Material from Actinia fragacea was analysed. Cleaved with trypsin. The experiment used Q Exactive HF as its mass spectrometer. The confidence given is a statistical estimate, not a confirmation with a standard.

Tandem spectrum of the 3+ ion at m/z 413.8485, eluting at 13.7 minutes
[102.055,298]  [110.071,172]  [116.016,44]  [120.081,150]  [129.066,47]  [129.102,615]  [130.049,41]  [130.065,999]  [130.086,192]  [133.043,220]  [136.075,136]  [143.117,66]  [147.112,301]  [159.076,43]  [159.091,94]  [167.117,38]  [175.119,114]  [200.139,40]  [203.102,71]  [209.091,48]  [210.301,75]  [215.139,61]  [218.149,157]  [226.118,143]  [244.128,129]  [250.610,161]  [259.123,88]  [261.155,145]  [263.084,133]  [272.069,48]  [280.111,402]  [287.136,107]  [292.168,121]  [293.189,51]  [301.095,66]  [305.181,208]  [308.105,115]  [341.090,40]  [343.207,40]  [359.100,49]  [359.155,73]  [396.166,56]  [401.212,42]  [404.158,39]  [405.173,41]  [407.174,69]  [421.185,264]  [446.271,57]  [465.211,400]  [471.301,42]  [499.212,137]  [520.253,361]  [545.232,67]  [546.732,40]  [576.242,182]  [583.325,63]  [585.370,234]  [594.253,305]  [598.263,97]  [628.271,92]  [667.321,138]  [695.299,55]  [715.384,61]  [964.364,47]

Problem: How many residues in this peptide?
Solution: Residues: 10.

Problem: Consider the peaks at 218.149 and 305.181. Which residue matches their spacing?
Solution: Gap of 87.032 observed, consistent with residue mass 87.032 for serine (S).

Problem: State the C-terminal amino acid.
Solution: The residue is lysine (K).

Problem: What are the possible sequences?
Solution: KDDWTEC(cam)SAK - almost certain, 99%

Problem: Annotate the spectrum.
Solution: 129.102 y1-H2O+; 465.211 y4+; 594.253 y5+; 147.112 y1+; 102.055 immonium E; 133.043 immonium C(cam); 305.181 y3+; 130.086 y1-NH3+; 576.242 y5-H2O+; 218.149 y2+; 226.118 b2-H2O+; 244.128 b2+; 159.091 immonium W; 628.271 b5-H2O+; 359.155 b3+; 545.232 b4+; 695.299 y6+; 200.139 y2-H2O+